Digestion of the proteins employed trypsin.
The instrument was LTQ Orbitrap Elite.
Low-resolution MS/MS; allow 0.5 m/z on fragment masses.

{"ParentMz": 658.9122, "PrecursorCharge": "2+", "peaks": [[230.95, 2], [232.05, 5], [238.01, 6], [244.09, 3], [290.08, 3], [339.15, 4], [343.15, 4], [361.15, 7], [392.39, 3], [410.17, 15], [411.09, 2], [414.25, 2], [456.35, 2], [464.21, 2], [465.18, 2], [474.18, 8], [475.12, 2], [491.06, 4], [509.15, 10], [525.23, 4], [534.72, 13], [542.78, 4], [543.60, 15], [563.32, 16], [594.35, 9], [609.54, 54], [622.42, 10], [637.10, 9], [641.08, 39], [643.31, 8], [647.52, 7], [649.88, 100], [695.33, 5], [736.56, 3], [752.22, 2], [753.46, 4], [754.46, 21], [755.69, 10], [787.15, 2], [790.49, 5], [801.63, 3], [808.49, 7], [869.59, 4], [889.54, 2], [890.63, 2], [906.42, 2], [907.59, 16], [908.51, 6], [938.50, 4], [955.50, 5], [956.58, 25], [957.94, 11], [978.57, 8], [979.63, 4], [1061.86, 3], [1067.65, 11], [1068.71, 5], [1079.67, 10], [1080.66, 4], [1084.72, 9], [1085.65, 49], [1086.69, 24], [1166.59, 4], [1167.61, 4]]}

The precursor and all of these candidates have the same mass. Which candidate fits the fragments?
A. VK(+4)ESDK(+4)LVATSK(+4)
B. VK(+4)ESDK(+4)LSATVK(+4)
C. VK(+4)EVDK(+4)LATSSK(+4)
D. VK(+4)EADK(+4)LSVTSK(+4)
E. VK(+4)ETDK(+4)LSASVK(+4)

VK(+4)ESDK(+4)LVATSK(+4), choice A.

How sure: 0.99
Assignments: y3 at 339.15; y4 at 410.17; y5 at 509.15; y6 at 622.42; y7 at 754.46; y8 at 869.59; y9 at 956.58; y10 at 1085.65; y10++ at 543.60; y11++ at 609.54; b3 at 361.15; b5 at 563.32; b6 at 695.33; b7 at 808.49; b8 at 907.59; b9 at 978.57; b10 at 1079.67; b11 at 1166.59; y7-H2O at 736.56; y9-H2O at 938.50; y10-H2O at 1067.65; b3-H2O at 343.15; b7-H2O at 790.49; b8-H2O at 889.54; prec-H2O++ at 649.88; y4 isotope at 411.09; b8 isotope at 908.51; b9 isotope at 979.63; y10-H2O isotope at 1068.71; b10 isotope at 1080.66; y10 isotope at 1086.69; b11 isotope at 1167.61